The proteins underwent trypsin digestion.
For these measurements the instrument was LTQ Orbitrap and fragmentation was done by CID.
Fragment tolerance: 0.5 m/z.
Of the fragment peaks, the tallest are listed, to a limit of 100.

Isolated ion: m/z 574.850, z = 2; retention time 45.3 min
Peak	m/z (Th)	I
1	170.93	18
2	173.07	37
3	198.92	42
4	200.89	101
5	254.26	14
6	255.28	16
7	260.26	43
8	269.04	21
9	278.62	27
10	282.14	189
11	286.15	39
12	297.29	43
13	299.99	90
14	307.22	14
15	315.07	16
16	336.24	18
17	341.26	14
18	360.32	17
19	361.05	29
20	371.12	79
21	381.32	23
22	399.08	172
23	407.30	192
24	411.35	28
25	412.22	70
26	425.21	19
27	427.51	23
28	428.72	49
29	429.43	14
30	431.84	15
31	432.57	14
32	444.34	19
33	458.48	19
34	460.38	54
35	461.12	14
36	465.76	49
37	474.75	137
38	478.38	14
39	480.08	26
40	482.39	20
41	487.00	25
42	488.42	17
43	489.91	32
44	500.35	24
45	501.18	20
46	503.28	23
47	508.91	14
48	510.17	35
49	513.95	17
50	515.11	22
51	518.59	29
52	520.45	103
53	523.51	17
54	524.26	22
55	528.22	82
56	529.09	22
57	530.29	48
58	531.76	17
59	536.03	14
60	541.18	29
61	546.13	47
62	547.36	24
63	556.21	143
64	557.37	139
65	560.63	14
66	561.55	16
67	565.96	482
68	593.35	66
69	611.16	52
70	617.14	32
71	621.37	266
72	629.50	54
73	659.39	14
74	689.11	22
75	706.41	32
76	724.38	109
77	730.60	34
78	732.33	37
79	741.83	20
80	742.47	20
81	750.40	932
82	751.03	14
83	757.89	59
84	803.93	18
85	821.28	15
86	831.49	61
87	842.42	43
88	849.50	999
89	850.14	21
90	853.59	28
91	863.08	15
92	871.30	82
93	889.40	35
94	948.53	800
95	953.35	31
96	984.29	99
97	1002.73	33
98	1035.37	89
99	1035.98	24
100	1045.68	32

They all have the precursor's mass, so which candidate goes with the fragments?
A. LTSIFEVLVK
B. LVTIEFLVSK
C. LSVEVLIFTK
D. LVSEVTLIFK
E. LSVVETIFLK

Pick E, LSVVETIFLK. Matched b and y ions per candidate: 4 for A, 7 for B, 13 for C, 14 for D and 19 for E.

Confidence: 99%
Peak assignments: 849.50 (y7), 750.40 (y6), 948.53 (y8), 565.96 (p-18^2+), 621.37 (y5), 407.30 (y3), 282.14 (b3-18), 399.08 (b4), 474.75 (y8^2+), 724.38 (b7-18), 520.45 (y4), 200.89 (b2), 299.99 (b3), 1035.37 (y9), 871.30 (b8-18), 528.22 (b5), 831.49 (y7-18), 629.50 (b6), 260.26 (y2), 732.33 (y6-18), 173.07 (a2), 510.17 (b5-18), 889.40 (b8), 1002.73 (b9), 381.32 (b4-18), 503.28 (y4-17), 529.09 (b5 isotope)